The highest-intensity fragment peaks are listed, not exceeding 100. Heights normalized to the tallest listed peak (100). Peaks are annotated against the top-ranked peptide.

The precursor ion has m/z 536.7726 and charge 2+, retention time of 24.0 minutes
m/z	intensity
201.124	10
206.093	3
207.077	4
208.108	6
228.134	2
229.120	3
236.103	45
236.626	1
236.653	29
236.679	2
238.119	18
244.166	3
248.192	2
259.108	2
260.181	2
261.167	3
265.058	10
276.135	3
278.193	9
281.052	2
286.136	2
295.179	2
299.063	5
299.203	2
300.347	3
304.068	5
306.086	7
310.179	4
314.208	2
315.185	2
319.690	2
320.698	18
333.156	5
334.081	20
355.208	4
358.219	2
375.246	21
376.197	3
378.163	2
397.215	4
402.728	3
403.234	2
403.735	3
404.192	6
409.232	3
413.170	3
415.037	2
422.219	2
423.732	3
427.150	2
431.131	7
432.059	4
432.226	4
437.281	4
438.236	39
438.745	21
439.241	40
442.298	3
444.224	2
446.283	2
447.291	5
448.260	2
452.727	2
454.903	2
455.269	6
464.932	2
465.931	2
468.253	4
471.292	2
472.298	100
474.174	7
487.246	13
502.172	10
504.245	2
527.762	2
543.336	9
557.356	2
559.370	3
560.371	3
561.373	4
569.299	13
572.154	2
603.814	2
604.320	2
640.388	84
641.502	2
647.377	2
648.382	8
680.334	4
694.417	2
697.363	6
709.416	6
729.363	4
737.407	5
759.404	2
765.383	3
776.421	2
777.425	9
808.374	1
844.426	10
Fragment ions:
569.299: y5
201.124: a2
844.426: y7
697.363: y6
468.253: y4
397.215: y3
680.334: y6-17
310.179: y2
229.120: b2
504.245: b4
527.762: parent-18^2
Top candidate: EVFQTASER(+6) (confidence 0.75); or another sequence or form (confidence 0.25)
Precursor neutral mass: 1071.531 Da

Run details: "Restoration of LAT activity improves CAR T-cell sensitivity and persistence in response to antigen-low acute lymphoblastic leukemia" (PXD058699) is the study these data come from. Taxon: Homo sapiens. Experimental condition: strain: Jurkat (CD22BBz CAR clone) co-incubated with NALM6; material: cells; time: 15 min co-incubation; extract: phosphopeptides (TiO2 and Fe-NTA enrichment); fraction: high pH fraction 6. Digestion of the proteins employed trypsin. Tandem mass spectra were obtained on Q Exactive HF-X by means of HCD fragmentation.